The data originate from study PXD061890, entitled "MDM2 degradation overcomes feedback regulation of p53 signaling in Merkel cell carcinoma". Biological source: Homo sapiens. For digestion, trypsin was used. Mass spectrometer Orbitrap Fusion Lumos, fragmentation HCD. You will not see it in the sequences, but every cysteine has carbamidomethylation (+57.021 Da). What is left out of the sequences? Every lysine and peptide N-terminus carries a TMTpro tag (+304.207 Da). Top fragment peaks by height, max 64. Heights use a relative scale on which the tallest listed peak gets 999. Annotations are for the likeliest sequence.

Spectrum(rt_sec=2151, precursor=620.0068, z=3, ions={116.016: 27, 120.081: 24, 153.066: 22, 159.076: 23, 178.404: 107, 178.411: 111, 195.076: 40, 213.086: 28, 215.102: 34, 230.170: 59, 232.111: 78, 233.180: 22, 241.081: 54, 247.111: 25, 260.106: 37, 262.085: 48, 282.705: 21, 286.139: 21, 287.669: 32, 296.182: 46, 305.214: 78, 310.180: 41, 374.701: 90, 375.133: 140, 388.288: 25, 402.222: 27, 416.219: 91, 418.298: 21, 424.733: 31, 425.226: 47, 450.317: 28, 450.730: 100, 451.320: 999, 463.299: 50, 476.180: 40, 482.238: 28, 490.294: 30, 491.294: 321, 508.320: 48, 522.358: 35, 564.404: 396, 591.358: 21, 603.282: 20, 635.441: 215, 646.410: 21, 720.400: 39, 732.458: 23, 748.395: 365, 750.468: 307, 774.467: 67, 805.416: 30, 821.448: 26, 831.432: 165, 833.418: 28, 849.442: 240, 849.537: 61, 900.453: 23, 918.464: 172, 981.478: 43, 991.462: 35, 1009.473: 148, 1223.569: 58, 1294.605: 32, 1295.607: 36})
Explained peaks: 451.320 = y1 | 564.404 = y2 | 282.705 = y2++ | 635.441 = y3 | 750.468 = y4 | 849.537 = y5 | 491.294 = b1 | 748.395 = b3 | 849.442 = b4 | 1009.473 = b5 | 1223.569 = b7 | 1294.605 = b8 | 732.458 = y4-H2O | 831.432 = b4-H2O | 991.462 = b5-H2O | 463.299 = a1 | 591.358 = a2 | 720.400 = a3 | 821.448 = a4 | 981.478 = a5 | 215.102 = internal VD | 232.111 = internal CV-CO | 260.106 = internal CV | 262.085 = internal TC | 286.139 = internal VDA | 375.133 = internal CVD | 476.180 = internal TCVD | 305.214 = tag ion | 1295.607 = b8 13C
Leading candidate: WQETCVDAIK (firm)
Mods: only the fixed ones | Molecular formula: C70[13C]14H134N16[15N]4O24S | Backbone bonds with an ion: 8 of 9 | Protein match: BAR/IMD domain-containing adapter protein 2-like 1 (BAIAP2L1, Q9UHR4)